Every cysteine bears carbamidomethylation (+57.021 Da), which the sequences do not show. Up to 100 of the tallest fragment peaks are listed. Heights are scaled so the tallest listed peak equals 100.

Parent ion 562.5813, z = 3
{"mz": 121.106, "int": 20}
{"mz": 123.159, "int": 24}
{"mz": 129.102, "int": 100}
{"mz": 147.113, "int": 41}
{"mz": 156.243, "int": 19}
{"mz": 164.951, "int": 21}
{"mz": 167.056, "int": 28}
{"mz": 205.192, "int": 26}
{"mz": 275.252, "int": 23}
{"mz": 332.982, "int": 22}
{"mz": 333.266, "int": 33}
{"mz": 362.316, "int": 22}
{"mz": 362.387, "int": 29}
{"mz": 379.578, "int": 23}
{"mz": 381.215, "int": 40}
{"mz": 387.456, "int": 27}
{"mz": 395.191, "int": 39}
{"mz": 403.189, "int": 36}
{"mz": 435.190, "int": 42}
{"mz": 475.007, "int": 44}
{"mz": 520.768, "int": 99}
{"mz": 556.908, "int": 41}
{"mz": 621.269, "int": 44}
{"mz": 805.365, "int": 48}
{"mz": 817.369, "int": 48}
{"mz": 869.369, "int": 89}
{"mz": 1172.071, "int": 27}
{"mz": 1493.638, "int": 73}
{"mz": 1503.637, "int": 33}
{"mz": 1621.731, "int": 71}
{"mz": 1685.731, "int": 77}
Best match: KFM[+15.9949]EQHPEM[+15.9949]DFSK (confidence 0.90)
Formula: C73H108N18O24S2 | Calculated monoisotopic mass: 1684.7225 Da | Explained intensity: 45% | Observed mass: 1684.722 Da | Order not fixed by the main ion series: K1-H6, P7-D10, F11-S12
Peak assignments:
129.10	y1-H2O
147.11	y1
381.22	y3
403.19	y7-CH4SO²⁺
435.19	y7²⁺
556.91	p-NH3³⁺
817.37	b6
869.37	y7
1493.64	y12-CH4SO
1685.73	p

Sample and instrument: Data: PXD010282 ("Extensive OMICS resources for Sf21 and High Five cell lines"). The study covers Spodoptera frugiperda and Trichoplusia ni. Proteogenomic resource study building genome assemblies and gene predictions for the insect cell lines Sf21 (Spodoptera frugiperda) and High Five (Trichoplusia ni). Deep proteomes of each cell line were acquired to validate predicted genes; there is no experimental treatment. Recorded for this sample: strain: High Five; material: cells; extract: tryptic peptides, high pH reversed-phase prefractionated; method: MaxQuant Andromeda peak list, HCD FTMS. Digestion protease: trypsin. The peak lists were processed by MaxQuant, which moves fragments of known charge to their 1+ m/z.